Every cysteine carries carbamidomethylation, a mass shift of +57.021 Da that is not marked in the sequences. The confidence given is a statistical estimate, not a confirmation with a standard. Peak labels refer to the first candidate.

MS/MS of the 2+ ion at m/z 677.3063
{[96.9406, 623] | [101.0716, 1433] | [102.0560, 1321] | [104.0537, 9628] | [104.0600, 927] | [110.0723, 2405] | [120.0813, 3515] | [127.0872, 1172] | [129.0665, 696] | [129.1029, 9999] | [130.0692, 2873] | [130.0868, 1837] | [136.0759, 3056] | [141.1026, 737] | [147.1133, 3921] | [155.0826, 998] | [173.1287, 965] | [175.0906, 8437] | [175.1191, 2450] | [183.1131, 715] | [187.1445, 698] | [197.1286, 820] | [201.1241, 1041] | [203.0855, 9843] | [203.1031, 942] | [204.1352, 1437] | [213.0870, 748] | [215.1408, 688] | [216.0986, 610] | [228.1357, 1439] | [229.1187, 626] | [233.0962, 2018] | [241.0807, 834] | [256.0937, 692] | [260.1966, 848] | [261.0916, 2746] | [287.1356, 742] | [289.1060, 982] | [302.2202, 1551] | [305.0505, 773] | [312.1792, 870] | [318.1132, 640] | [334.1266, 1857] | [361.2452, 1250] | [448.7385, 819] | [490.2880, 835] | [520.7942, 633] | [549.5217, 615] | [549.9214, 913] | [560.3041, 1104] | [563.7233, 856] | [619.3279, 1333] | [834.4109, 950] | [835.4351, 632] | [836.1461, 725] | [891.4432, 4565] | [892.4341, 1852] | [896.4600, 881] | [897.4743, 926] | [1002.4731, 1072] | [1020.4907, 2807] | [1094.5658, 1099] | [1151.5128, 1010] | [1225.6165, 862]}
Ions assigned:
147.1133: y1
260.1966: y2
361.2452: y3
490.2880: y4
619.3279: y5
834.4109: y7
891.4432: y8
1020.4907: y9
1151.5128: y10
203.0855: b2
334.1266: b3
129.1029: y1-H2O
130.0868: y1-NH3
1002.4731: y9-H2O
175.0906: a2
187.1445: internal TL-CO
197.1286: internal TL-H2O
215.1408: internal TL
216.0986: internal SQ
233.0962: internal ME-CO
261.0916: internal ME
318.1132: internal MEG
101.0716: Imm-Q
102.0560: Imm-E
104.0537: Imm-M
Candidate sequences:
- MAMEGSQEETLK: 0.99
Bonds covered: 9 of 11
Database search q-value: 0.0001
Observed mass: 1352.598 Da
Order not shown by the fragments: M1-A2, S6-Q7

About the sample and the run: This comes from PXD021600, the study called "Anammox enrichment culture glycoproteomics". The study covers Candidatus Kuenenia stuttgartensis and Candidatus Brocadia sapporoensis. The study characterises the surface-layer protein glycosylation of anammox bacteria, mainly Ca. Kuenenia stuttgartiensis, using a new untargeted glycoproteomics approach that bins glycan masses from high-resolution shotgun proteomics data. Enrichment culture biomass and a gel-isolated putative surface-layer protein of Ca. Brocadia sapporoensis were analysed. Conditions of this sample: material: enrichment culture biomass. The sample was digested using trypsin. Instrument used: Q Exactive. Fragmentation used: HCD.